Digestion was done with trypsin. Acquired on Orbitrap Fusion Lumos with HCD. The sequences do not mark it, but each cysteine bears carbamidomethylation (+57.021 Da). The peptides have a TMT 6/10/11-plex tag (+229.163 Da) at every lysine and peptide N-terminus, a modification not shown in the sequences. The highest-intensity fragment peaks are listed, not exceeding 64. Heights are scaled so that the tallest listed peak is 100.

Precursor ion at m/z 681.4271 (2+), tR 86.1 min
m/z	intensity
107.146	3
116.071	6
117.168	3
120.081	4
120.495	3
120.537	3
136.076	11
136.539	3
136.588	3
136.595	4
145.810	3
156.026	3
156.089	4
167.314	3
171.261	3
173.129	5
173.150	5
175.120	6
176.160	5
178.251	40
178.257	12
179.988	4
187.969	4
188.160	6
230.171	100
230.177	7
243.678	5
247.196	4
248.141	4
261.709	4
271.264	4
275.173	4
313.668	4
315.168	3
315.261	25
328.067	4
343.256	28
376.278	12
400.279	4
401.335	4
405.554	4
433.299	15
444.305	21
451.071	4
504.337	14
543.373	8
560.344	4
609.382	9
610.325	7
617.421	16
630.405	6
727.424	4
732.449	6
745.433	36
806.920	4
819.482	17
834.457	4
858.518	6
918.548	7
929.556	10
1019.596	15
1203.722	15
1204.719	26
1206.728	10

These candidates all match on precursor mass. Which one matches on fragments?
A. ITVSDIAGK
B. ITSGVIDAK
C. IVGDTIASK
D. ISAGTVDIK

The answer is ITVSDIAGK, option A.

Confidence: 0.99
Peaks accounted for:
cleaved tag 230.171
a1 315.261
b1 343.256
y1 376.278
y2 433.299
b2 444.305
y3 504.337
b3 543.373
y4 617.421
b4 630.405
b5-H2O 727.424
y5 732.449
b5 745.433
y6 819.482
b6 858.518
y7 918.548
b7 929.556
y8 1019.596